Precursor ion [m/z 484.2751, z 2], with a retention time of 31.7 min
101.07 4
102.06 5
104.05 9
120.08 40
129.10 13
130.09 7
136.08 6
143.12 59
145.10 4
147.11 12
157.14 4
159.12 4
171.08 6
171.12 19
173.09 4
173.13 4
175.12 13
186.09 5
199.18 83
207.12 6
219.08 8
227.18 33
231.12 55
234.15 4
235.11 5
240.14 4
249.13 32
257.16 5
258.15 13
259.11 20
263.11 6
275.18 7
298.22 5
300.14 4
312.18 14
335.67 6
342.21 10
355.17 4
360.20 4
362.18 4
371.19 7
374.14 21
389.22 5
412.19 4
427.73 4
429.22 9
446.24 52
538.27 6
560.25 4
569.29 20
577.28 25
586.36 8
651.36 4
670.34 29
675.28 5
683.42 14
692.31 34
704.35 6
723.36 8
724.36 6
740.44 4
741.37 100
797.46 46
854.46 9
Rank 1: IIATGAEHR (very strong, 99%)
PTMs: none
Calculated mass: 966.5247 Da
Mass error: +11.3 ppm
Explained intensity: 35%
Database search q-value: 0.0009
Observed mass: 966.536 Da
Peptide ends: one end was not made by the enzyme
Order not shown by the fragments: G5-E7
Fragment matches: 102.06 is Imm-E | 175.12 is y1+ | 199.18 is a2+ | 227.18 is b2+ | 298.22 is b3+ | 312.18 is y2+ | 335.67 is y6++ | 362.18 is y7-H2O++ | 371.19 is y7++ | 427.73 is y8++ | 569.29 is y5+ | 670.34 is y6+ | 723.36 is y7-H2O+ | 741.37 is y7+ | 854.46 is y8+

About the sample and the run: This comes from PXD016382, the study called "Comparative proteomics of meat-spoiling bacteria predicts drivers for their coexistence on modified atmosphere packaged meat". The sample: material: bacterial cells; medium: meat simulation medium; time: exponential growth phase. Enzymatic digestion was performed using trypsin. Spectra from Q Exactive HF-X, fragmentation method HCD.